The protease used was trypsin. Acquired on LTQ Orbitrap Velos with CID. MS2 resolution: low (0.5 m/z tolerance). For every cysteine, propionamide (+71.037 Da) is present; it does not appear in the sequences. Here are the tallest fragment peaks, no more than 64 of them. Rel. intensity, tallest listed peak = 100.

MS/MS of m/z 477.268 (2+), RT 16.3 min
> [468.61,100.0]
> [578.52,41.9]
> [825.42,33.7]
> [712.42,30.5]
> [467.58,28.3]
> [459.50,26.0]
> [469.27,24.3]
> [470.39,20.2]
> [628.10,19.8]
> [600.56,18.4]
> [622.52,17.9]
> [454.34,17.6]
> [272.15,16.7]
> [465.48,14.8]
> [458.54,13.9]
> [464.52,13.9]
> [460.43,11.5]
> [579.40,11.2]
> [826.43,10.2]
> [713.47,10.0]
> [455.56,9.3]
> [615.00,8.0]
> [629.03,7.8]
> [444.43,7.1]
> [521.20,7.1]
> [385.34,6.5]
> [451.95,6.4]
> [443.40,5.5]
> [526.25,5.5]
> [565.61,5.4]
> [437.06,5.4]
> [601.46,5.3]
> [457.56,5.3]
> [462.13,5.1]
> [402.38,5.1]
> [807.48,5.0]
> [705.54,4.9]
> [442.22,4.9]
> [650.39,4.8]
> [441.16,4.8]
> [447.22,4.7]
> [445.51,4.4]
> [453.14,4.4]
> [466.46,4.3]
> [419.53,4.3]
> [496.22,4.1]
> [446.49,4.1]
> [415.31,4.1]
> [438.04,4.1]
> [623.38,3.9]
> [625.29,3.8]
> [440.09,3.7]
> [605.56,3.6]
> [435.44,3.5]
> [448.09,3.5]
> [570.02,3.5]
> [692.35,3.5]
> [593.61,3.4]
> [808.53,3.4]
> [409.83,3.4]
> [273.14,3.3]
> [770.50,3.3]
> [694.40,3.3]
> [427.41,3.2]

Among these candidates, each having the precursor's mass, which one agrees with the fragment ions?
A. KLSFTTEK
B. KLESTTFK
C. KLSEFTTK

KLSEFTTK, listed as C. Matched b and y ions stand at 4 for A, 5 for B and 7 for C.

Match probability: 99%
Annotation: y5 at 625.29, y6 at 712.42, y7 at 825.42, b4 at 458.54, y6-H2O at 694.40, prec-H2O(2+) at 468.61, y6 M+1 at 713.47, y7 M+1 at 826.43